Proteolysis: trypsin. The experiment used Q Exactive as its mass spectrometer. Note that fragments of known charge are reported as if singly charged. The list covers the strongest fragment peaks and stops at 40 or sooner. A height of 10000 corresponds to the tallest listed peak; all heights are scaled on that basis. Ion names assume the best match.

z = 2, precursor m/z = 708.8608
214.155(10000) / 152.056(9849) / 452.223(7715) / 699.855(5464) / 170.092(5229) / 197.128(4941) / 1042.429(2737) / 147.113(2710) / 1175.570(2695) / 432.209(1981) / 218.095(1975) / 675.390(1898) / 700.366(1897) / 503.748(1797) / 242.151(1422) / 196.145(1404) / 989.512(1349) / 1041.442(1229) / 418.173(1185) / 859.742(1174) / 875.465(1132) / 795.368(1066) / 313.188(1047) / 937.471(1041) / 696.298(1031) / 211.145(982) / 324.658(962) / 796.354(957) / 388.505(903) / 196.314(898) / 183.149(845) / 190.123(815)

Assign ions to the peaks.
* 147.11 = y1 +K
* 675.39 = y6
* 875.47 = y8 +AE
* 989.51 = y9 +N
* 1175.57 = y11 +AD
* 242.15 = b2 +QI
* 313.19 = b3 +A
* 214.16 = a2
* 699.86 = prec-18^2+

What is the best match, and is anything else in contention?
QIADNAEVNAMIK - very strong

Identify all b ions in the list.
b2 and b3.